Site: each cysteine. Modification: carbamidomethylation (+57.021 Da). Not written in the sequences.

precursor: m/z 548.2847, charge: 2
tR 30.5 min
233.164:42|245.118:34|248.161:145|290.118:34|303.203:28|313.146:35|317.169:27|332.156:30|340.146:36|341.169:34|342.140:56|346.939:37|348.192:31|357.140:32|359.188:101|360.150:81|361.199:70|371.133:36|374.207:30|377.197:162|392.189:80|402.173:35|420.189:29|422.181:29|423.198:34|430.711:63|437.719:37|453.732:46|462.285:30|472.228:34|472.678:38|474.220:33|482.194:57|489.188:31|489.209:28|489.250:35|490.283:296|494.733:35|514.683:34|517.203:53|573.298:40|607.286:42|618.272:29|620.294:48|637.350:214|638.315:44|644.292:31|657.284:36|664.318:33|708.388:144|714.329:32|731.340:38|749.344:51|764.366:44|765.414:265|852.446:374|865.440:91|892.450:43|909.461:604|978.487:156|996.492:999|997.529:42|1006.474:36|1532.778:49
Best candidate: VSGSGAFIETK
Probability correct: 0.99
Mods: none
Calculated monoisotopic mass: 1094.5608 Da
Error: -5.4 ppm
Share of listed intensity explained: 62%
Cleavages seen: 9 of 10
Precursor neutral mass: 1094.555 Da
Residues whose order the peaks leave open: T10-K11
Assignments:
| m/z | ion |
|---|---|
| 248.161 | y2 |
| 377.197 | y3 |
| 490.283 | y4 |
| 637.350 | y5 |
| 708.388 | y6 |
| 765.414 | y7 |
| 852.446 | y8 |
| 909.461 | y9 |
| 996.492 | y10 |
| 359.188 | y3-H2O |
| 978.487 | y10-H2O |
| 313.146 | b4-H2O |

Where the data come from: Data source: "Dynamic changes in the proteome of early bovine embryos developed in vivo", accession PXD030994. The sample was prepared from Bos taurus. Sample conditions: strain: Holstein (donor dams); material: pooled embryos; setting: developed in vivo; time: 8-12 cell stage. Digestion was done with trypsin. The mass spectrometer used for acquisition was timsTOF Pro.